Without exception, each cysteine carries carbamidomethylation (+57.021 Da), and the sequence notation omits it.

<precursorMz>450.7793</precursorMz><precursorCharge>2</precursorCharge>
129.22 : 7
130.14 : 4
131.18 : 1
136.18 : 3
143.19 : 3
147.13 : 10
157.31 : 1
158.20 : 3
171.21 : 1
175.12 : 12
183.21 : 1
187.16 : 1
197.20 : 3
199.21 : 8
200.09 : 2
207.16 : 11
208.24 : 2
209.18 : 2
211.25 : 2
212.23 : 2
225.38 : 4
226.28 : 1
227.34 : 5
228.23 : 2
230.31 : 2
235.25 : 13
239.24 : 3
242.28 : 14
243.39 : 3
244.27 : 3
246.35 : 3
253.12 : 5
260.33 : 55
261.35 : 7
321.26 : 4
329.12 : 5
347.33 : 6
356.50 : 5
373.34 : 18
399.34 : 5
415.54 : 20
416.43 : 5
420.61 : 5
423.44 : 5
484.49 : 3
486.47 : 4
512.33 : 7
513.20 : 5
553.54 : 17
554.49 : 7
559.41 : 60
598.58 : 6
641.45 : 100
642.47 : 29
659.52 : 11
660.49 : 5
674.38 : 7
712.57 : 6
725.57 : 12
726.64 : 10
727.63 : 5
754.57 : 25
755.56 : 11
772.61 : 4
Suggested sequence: LLEERLK
Chance of being right: 0.40
Not ruled out: ELLERLK 0.15; another sequence or form 0.45
More than one sequence is compatible with the scan.
Measured neutral mass: 899.544 Da
Ions assigned (best match): 147.13 y1; 260.33 y2; 674.38 y5; 227.34 b2; 641.45 b5; 754.57 b6; 129.22 y1-H2O; 242.28 y2-H2O; 399.34 y3-NH3; 199.21 a2; 642.47 b5 isotope; 755.56 b6 isotope

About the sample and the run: The sample was digested using trypsin. Run on LTQ Orbitrap Velos. MS2 resolution: low (0.5 m/z tolerance).